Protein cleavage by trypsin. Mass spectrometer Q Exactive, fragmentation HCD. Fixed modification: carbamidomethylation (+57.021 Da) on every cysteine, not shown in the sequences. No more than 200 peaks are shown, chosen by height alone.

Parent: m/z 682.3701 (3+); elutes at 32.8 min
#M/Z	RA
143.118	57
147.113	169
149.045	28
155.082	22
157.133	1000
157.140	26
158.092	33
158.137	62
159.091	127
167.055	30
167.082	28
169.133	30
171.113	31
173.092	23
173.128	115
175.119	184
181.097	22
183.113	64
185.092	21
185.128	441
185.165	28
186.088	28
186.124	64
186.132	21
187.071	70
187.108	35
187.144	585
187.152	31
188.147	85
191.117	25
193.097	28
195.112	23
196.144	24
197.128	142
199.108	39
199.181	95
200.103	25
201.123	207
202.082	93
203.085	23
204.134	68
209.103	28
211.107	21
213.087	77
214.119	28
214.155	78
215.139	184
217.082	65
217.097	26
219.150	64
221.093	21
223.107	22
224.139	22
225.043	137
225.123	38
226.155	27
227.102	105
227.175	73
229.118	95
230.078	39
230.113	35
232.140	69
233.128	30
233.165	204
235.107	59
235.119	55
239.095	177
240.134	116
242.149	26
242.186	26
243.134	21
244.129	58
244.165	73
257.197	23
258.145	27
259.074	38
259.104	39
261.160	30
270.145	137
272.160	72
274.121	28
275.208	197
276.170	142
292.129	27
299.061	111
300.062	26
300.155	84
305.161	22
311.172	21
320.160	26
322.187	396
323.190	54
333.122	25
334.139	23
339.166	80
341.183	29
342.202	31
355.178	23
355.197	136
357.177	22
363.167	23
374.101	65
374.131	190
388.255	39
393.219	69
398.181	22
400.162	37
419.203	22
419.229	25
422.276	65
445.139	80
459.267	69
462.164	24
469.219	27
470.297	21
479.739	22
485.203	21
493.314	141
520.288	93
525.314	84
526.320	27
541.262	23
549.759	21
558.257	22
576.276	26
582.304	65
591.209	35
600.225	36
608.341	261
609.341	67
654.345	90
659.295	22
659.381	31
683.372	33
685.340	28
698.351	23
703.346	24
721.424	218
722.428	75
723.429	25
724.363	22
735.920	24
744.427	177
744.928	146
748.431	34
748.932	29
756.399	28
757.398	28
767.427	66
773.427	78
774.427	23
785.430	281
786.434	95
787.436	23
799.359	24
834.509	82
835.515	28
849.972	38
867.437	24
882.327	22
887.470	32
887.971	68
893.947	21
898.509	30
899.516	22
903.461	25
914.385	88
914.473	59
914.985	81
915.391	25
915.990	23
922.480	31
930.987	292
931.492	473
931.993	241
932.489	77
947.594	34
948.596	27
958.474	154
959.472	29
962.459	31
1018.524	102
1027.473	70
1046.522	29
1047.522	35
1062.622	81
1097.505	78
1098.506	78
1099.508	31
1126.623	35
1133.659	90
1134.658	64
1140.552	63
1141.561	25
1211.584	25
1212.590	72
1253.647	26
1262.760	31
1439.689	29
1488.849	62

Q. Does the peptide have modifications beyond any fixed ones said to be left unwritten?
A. No, nothing to report.

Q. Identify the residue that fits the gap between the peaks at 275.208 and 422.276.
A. Gap 147.068: phenylalanine (F), residue mass 147.068.

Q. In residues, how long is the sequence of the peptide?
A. 19 amino acid residues.

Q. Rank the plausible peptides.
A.
#1 ALSGNDPEKADLLIDAFKK (very high, 99%)

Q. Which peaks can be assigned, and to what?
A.
y1: 147.113
a2: 157.133
a2 iso1: 158.137
b2: 185.128
internal-LSG-H2O: 240.134
a3: 244.165
y2-H2O: 257.197
internal-LSG: 258.145
internal-SGN: 259.104
b3: 272.160
y2: 275.208
internal-ADL: 300.155
b4-H2O: 311.172
internal-DAF: 334.139
internal-DLL: 342.202
internal-PEK: 355.197
internal-SGND: 374.131
y3: 422.276
y4: 493.314
internal-PEKAD: 541.262
b11 2+: 549.759
b6: 558.257
y5: 608.341
y5 iso1: 609.341
internal-PEKADL: 654.345
y6: 721.424
y6 iso1: 722.428
y6 iso2: 723.429
y13-NH3 2+: 735.920
y13 2+: 744.427
y13 2+ iso1: 744.928
y7: 834.509
y7 iso1: 835.515
y16 2+: 887.470
y17-NH3 2+: 922.480
y17 2+: 930.987
y17 2+ iso1: 931.492
y17 2+ iso2: 931.993
y17 2+ iso3: 932.489
y8: 947.594
y8 iso1: 948.596
y9: 1062.622
y10: 1133.659
y10 iso1: 1134.658
b12: 1211.584